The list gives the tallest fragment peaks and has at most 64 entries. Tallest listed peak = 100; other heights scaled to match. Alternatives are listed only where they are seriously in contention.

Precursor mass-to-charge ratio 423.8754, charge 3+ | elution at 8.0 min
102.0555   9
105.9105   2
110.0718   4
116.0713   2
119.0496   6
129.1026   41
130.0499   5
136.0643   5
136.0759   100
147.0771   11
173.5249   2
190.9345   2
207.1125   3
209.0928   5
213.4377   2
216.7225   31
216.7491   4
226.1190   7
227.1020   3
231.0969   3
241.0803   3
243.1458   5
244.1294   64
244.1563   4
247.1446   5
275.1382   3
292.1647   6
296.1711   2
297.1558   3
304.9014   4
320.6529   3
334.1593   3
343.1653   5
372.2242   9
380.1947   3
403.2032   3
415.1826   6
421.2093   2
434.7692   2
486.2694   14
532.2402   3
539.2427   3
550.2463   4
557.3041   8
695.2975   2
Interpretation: YKEEYANKPQ
Estimated probability: 99%
Mass error: +0.5 ppm | Intensity explained: 62% | Cleavages seen: 8 of 9 | Observed mass: 1268.604 Da
Matched peaks:
* 102.0555 = E immonium
* 130.0499 = y1-17
* 136.0759 = Y immonium
* 147.0771 = y1
* 226.1190 = y2-18
* 227.1020 = y2-17
* 243.1458 = internal-NK
* 244.1294 = y2
* 275.1382 = b2-17
* 292.1647 = b2
* 372.2242 = y3
* 403.2032 = b3-18
* 421.2093 = b3
* 486.2694 = y4
* 532.2402 = b4-18
* 550.2463 = b4
* 557.3041 = y5
* 695.2975 = b5-18

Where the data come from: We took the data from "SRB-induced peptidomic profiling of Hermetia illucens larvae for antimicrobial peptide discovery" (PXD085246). The biological source of the sample is Hermetia illucens. The sample: material: whole larvae; time: fifth-instar larvae, 24 h after challenge; treatment: untreated control; extract: 8 M urea lysate, ultrafiltration filtrate (peptides). Note that the peptides were measured with no protease digestion. MS instrument: Q Exactive HF-X | fragmentation: HCD.